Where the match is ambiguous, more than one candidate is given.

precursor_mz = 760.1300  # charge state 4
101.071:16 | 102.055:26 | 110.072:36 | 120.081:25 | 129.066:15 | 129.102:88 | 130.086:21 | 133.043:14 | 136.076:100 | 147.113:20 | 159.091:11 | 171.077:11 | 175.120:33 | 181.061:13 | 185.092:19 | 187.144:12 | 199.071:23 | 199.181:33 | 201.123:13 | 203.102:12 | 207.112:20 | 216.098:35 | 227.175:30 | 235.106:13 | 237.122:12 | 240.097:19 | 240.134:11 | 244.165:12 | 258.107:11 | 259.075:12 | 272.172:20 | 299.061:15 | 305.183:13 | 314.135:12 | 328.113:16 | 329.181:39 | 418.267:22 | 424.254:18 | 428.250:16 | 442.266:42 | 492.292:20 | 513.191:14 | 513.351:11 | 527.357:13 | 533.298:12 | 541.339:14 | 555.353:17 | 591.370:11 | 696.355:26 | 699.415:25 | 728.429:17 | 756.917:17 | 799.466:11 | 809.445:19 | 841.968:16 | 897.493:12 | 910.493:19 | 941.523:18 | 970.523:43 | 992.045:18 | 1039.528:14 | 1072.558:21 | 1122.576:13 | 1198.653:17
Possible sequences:
#1 ESEQGVYTC(cam)TAQGIWKNEQKGEKIPR picked at isotope +1 (prob. 90%)
Modifications: carbamidomethylation on C9
Theoretical neutral mass: 3035.4771 Da
From protein: Complement C1r subcomponent (C1R, P00736)
Measured neutral mass: 3036.491 Da (M+1 peak)
Annotation:
mz,ion
101.071,imm(Q)
102.055,a1
133.043,imm(C(cam))
136.076,imm(Y)
159.091,imm(W)
175.120,y1
199.071,b2-H2O
272.172,y2
328.113,b3-H2O
428.250,internal GEKI
513.191,b5-H2O
513.351,y4
699.415,y6
756.917,y12++
841.968,y14++
897.493,y15-NH3++
941.523,y16++
992.045,y17++
1122.576,y19++
1198.653,y10

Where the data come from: This sample is of Homo sapiens origin. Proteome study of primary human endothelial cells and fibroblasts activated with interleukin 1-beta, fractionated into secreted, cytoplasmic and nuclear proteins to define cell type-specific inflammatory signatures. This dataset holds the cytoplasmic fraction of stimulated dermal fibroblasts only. Peptides were produced with trypsin as the protease. Fragmentation type: HCD.